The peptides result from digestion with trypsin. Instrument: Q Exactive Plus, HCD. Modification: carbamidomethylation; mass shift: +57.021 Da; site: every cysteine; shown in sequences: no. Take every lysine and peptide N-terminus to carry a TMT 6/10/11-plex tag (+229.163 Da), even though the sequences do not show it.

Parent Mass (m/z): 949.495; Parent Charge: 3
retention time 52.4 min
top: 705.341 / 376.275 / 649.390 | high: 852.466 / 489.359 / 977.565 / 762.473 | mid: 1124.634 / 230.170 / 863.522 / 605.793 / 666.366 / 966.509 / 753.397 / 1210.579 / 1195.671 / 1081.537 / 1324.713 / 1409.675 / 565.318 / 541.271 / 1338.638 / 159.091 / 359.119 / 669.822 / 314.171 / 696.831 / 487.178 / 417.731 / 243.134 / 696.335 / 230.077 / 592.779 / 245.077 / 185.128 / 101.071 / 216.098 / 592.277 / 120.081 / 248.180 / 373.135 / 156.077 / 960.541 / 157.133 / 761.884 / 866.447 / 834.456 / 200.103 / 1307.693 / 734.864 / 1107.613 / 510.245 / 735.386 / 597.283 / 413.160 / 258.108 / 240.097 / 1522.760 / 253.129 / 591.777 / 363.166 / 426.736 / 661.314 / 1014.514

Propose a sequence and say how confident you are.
{"ATYTSVNDEQAIEAFNTLCLK": 0.99}

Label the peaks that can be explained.
mz,ion
376.275,y1
649.390,y3
852.466,b6
489.359,y2
977.565,y6
762.473,y4
1124.634,y7
230.170,intact tag
863.522,y5
666.366,b4
966.509,b7
753.397,b5
1210.579,b9
1195.671,y8
1081.537,b8
1324.713,y9
1409.675,b11
565.318,b3
1338.638,b10
359.119,internal-NDE
314.171,internal-AIE
487.178,internal-NDEQ
243.134,internal-IE
230.077,internal-ND
245.077,internal-DE
185.128,internal-AI
101.071,immonium Q
216.098,internal-NT
120.081,immonium F
373.135,internal-DEQ
960.541,y6-NH3
157.133,internal-AI-CO
834.456,b6-H2O
200.103,internal-QA
1307.693,y9-NH3
1107.613,y7-NH3
735.386,b5-H2O
258.108,internal-EQ
240.097,internal-EQ-H2O
1522.760,b12
363.166,internal-FNT

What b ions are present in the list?
b3, b4, b5, b6, b7, b8, b9, b10, b11 and b12.

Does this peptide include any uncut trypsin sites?
There are none.

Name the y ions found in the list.
y1, y2, y3, y4, y5, y6, y7, y8 and y9.